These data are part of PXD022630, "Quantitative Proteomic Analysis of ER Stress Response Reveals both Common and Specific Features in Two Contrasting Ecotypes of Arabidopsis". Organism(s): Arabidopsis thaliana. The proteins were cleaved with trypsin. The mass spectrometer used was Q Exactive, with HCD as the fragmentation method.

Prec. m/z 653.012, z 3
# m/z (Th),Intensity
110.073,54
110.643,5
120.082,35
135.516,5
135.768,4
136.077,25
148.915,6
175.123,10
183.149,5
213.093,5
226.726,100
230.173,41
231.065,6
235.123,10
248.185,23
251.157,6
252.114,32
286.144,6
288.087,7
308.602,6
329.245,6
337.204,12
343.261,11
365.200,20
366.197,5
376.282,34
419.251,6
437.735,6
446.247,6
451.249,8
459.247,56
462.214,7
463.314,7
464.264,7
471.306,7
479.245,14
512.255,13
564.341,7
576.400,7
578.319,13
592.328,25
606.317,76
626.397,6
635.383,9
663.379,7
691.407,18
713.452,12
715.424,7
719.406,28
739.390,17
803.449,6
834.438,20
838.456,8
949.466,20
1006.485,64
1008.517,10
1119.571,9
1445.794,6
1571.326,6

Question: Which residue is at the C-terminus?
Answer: That is glutamate (E).

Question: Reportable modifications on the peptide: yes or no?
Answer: Yes; a TMT 6/10/11-plex tag on the N-terminus.

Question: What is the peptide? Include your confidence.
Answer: (tmt)-GGDFIDDGLVGGIHNIE [0.99]

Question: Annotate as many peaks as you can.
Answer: 606.317 -> b4; 1006.485 -> b8; 459.247 -> b3; 110.073 -> immonium H; 230.173 -> tag ion; 120.082 -> immonium F; 252.114 -> internal HN; 719.406 -> b5; 949.466 -> b7; 365.200 -> internal IHN; 834.438 -> b6; 691.407 -> a5; 739.390 -> y7; 512.255 -> y4; 578.319 -> a4; 1119.571 -> b9; 838.456 -> y8; 288.087 -> internal DDG; 231.065 -> internal DD; 251.157 -> internal IH; 1445.794 -> b13; 286.144 -> internal DGL